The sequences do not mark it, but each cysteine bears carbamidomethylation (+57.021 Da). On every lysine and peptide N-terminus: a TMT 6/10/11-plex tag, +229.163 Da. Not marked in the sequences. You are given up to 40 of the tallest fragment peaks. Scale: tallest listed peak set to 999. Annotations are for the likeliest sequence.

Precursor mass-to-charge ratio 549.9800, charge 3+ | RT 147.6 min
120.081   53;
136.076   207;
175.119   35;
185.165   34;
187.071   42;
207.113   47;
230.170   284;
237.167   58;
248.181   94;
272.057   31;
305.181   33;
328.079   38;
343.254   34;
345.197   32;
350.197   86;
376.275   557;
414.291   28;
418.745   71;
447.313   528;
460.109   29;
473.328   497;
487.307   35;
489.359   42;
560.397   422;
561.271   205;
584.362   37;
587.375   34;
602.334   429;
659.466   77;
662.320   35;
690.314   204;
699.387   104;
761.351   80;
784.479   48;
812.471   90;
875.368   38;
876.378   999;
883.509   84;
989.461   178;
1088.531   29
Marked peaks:
187.071  int. AD
230.170  tag ion
345.197  b1
376.275  y1
447.313  y2
560.397  y3
561.271  b3
659.466  y4
662.320  a4
690.314  b4
761.351  b5
876.378  b6
989.461  b7
1088.531  b8
Interpretation: DTDEADLVLAK
Reliability: 99%
Mods: only the fixed ones
Molecular formula: C66[13C]8H124N14[15N]2O25
Calculated mass: 1646.9133 Da
Intensity explained: 61%
Cleavages seen: 9 of 10
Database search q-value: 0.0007
Organism: Homo sapiens

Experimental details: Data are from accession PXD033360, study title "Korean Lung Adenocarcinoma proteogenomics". The specimen is from Homo sapiens. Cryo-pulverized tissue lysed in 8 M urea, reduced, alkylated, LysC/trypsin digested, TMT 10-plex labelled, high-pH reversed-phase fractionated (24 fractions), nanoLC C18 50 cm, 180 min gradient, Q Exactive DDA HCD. Sample conditions: material: lung tissue; clinical group: never-smoker lung adenocarcinoma without EGFR or ALK alteration; extract: tryptic peptides, high-pH reversed-phase fraction, global proteome; fraction: 17. Enzyme: trypsin. Instrument and fragmentation method: Q Exactive, HCD.